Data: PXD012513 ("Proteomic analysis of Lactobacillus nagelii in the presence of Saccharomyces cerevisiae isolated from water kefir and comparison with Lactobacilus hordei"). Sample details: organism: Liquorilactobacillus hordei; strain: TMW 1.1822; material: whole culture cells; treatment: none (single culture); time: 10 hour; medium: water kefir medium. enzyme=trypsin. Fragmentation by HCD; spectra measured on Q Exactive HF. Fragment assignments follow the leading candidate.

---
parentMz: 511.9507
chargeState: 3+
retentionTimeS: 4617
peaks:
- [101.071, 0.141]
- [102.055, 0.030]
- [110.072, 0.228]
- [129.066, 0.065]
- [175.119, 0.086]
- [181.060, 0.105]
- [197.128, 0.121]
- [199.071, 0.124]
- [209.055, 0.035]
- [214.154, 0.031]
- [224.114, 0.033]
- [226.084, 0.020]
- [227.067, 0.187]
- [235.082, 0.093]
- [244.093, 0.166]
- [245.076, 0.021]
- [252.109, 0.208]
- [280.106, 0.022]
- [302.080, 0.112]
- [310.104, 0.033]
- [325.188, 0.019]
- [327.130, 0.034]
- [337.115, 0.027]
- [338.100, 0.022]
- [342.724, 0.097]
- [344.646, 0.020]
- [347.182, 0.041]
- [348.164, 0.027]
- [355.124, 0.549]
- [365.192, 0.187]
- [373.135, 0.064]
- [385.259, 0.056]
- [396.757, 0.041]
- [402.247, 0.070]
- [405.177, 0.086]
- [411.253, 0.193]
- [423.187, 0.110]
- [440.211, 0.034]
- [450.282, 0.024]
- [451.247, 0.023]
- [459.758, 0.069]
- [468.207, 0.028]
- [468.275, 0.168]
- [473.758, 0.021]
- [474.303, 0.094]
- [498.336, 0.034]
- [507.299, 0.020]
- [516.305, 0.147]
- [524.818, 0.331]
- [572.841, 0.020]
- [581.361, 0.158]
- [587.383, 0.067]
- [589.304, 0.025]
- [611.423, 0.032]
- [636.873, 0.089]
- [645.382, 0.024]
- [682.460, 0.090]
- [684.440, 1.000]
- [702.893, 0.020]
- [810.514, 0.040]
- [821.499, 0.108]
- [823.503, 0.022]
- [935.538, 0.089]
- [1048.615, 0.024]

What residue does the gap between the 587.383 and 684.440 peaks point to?
The spacing comes out at 97.057. That corresponds to proline (P), residue mass 97.053.

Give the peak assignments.
175.119 [y1+ +R] | 474.303 [y4+ +SVI] | 587.383 [y5+ +L] | 684.440 [y6+ +P] | 342.724 [y6++] | 821.499 [y7+ +H] | 411.253 [y7++] | 935.538 [y8+ +N] | 468.275 [y8++] | 1048.615 [y9+ +L] | 524.818 [y9++] | 581.361 [y10++ +I] | 645.382 [y11++ +Q] | 702.893 [y12++ +D] | 245.076 [b2+ +ED] | 373.135 [b3+ +Q] | 402.247 [y7-H2O++] | 459.758 [y8-NH3++] | 516.305 [y9-NH3++] | 572.841 [y10-NH3++] | 636.873 [y11-NH3++] | 227.067 [b2-H2O+] | 355.124 [b3-H2O+] | 468.207 [b4-H2O+] | 102.055 [a1+] | 224.114 [internal NH-CO] | 244.093 [internal DQ] | 252.109 [internal NH] | 365.192 [internal LNH] | 101.071 [Q immonium] | 110.072 [H immonium]

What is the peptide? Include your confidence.
EDQILNHPLSVIR - 99%
Probably co-isolated: LTQAILPIR/2 at m/z 512.83, with 498.336 [y4+] | 611.423 [y5+] | 682.460 [y6+] | 810.514 [y7+]